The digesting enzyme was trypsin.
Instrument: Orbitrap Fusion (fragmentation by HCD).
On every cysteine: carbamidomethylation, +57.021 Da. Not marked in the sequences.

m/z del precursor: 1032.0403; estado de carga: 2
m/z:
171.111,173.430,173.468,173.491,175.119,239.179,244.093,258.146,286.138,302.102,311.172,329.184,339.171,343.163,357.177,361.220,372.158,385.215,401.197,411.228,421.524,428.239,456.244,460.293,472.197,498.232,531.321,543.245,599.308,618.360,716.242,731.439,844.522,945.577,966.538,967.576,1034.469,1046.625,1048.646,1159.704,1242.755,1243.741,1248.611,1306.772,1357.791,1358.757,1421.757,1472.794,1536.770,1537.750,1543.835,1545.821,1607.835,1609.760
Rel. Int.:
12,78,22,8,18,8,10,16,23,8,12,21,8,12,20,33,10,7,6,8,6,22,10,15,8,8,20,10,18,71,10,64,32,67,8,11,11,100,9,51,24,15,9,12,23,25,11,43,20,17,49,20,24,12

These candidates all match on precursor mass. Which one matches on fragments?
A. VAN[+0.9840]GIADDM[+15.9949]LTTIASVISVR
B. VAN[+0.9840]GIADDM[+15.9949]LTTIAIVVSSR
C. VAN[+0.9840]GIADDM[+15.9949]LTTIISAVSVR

Best fit: C

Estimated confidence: high
Next best: VAN[+0.9840]GIADDM[+15.9949]LTTILSAVSVR [very low]
Annotated peaks under the best match:
mz,ion
175.119,y1+
361.220,y3+
460.293,y4+
531.321,y5+
618.360,y6+
731.439,y7+
844.522,y8+
945.577,y9+
1046.625,y10+
1159.704,y11+
1421.757,y13+
1536.770,y14+
1607.835,y15+
171.111,b2+
286.138,b3+
343.163,b4+
456.244,b5+
1472.794,y14-CH4SO+
1543.835,y15-CH4SO+
258.146,a3+
244.093,int. AN[+0.9840]G
357.177,int. AN[+0.9840]GI